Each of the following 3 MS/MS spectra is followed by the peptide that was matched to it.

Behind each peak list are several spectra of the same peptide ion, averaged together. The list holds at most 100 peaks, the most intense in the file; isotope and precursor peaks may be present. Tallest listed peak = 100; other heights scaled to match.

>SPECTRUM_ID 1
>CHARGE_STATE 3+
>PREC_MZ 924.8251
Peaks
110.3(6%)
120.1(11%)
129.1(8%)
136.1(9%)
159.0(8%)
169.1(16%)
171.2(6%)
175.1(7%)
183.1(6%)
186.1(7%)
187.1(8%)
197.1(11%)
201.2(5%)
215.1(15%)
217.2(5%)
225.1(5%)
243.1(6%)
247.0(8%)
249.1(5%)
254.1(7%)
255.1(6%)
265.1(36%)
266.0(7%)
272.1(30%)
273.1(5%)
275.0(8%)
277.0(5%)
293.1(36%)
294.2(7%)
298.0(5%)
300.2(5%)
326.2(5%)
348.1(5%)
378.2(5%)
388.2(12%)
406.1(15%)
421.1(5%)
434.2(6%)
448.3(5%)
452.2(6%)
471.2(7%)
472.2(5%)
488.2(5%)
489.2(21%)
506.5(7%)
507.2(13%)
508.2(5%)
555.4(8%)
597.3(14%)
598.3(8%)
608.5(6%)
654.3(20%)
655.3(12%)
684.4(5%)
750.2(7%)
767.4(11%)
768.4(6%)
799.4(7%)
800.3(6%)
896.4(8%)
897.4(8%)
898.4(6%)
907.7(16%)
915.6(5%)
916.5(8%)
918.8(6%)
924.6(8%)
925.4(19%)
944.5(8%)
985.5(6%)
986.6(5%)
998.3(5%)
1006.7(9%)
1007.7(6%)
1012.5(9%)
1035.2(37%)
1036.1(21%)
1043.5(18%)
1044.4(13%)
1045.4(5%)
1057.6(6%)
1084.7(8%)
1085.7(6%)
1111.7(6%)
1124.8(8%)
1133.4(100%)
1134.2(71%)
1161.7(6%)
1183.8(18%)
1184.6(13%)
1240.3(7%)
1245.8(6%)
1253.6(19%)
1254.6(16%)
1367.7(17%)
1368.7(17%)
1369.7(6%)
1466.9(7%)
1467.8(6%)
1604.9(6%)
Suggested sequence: EYLTPVGPTPLHVN(deam)PIFEIGPVEPR, secure
Identified fragments: 1133.4 [y21++]; 1035.2 [y19++]; 265.1 [a2+]; 293.1 [b2+]; 272.1 [y2+]; 489.2 [b4-H2O+]; 654.3 [y6+]; 1253.6 [y11+]; 1043.5 [y9+]; 1368.7 [y12+]; 1254.6 [y11+ isotope]; 406.1 [b3+]; 597.3 [y5+]; 507.2 [b4+]; 1044.4 [y9+ isotope]; 388.2 [b3-H2O+]; 767.4 [y7+]; 120.1 [immonium F]; 136.1 [immonium Y]; 896.4 [y8+]; 275.0 [b2-H2O+]; 175.1 [y1+]; 768.4 [y7+ isotope]; 1604.9 [y14+]; 1369.7 [y12+ isotope]; 201.2 [y3++]; 378.2 [a3+]; 508.2 [b4+ isotope]

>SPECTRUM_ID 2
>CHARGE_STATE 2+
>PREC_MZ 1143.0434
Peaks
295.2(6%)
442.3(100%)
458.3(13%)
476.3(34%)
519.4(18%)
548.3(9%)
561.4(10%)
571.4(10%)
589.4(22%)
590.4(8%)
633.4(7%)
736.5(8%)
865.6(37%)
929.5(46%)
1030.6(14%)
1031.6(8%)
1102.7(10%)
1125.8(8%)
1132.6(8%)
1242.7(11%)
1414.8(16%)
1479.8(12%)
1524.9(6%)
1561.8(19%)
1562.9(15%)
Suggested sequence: APSGYAIFGDYLTPM(ox)NEPPTK, probable
Identified fragments: 442.3 [y4+]; 929.5 [y8+]; 476.3 [b5+]; 519.4 [a6+]; 1030.6 [y9+]; 458.3 [b5-H2O+]; 571.4 [y5+]; 1125.8 [y10-H2O+]; 1031.6 [y9+ isotope]; 295.2 [b4-H2O+]

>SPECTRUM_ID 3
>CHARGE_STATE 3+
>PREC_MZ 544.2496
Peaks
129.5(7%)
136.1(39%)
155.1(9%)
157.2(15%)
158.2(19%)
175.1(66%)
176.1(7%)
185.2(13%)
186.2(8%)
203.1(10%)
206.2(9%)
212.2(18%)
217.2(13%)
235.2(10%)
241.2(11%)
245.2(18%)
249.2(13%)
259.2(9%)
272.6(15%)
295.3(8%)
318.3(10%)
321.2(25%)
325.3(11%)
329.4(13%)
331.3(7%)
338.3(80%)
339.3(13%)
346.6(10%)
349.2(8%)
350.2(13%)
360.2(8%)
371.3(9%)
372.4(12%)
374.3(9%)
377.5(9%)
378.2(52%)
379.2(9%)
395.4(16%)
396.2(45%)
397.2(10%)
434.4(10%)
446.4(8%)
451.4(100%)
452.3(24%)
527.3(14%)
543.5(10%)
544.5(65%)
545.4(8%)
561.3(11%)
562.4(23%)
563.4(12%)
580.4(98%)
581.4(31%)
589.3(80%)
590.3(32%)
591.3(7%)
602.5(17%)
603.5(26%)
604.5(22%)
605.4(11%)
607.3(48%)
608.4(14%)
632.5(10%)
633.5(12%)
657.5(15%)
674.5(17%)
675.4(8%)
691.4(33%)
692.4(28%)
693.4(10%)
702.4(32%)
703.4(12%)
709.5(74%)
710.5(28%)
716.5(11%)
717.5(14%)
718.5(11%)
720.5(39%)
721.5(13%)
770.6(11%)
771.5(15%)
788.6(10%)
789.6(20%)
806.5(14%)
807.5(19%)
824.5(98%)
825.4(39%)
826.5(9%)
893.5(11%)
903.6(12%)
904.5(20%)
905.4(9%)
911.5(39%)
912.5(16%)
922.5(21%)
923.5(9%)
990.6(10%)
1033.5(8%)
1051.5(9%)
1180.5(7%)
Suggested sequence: EEHPNLSDEELYR, secure
Identified fragments: 451.4 [y3+]; 580.4 [y4+]; 824.5 [y6+]; 589.3 [b5-H2O+]; 338.3 [y2+]; 709.5 [y5+]; 175.1 [y1+]; 378.2 [b3-H2O+]; 607.3 [b5+]; 396.2 [b3+]; 720.5 [b6+]; 825.4 [y6+ isotope]; 911.5 [y7+]; 136.1 [immonium Y]; 691.4 [y5-H2O+]; 702.4 [b6-H2O+]; 590.3 [b5-H2O+ isotope]; 581.4 [y4+ isotope]; 710.5 [y5+ isotope]; 321.2 [y2-NH3+]; 452.3 [y3+ isotope]; 562.4 [y4-H2O+]; 922.5 [b8+]; 904.5 [b8-H2O+]; 158.2 [y1-NH3+]; 807.5 [b7+]; 912.5 [y7+ isotope]; 157.2 [y1-H2O+]; 608.4 [b5+ isotope]; 721.5 [b6+ isotope]; 703.4 [b6-H2O+ isotope]; 241.2 [b2-H2O+]; 397.2 [b3+ isotope]; 434.4 [y3-NH3+]; 905.4 [b8-H2O+ isotope]; 923.5 [b8+ isotope]; 379.2 [b3-H2O+ isotope]; 259.2 [b2+]; 1051.5 [b9+]; 1033.5 [b9-H2O+]; 1180.5 [b10+]

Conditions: The biological source of the sample is Zea mays. Spectra were acquired by HCD fragmentation. Fragment masses are of low resolution, good to about 0.5 m/z.